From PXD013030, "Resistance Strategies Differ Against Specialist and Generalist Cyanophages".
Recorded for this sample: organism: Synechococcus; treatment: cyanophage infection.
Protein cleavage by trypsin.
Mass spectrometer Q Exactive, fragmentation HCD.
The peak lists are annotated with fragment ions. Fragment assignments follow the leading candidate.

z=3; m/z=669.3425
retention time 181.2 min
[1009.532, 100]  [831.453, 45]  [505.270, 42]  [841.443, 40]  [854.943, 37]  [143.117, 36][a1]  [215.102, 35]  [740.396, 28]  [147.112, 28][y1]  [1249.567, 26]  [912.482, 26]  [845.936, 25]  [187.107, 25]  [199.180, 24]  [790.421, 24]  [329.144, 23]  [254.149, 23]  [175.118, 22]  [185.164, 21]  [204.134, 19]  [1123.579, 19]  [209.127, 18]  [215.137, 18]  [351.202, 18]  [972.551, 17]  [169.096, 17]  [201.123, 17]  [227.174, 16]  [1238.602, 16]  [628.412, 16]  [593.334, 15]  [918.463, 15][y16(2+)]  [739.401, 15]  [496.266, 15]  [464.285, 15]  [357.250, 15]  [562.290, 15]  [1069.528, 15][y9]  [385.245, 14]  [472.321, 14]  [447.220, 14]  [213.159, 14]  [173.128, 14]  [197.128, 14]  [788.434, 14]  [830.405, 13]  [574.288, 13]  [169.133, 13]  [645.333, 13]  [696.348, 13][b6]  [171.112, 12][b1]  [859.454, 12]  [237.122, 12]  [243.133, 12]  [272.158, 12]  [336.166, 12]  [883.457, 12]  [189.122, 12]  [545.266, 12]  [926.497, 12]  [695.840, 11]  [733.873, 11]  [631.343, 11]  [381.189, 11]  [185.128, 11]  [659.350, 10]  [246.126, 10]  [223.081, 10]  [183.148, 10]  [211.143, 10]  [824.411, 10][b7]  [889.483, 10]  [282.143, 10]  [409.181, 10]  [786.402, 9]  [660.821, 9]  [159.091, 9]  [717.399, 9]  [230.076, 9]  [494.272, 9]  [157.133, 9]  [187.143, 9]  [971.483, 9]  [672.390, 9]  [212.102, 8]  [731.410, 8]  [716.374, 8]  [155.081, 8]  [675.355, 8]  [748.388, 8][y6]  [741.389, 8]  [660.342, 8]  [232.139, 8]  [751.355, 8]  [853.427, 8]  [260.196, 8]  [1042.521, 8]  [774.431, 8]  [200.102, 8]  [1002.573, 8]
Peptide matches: {"(+57.02)-IPLADEQISSFYHITSK": 0.25, "something unlisted": 0.75}
Observed mass: 2005.006 Da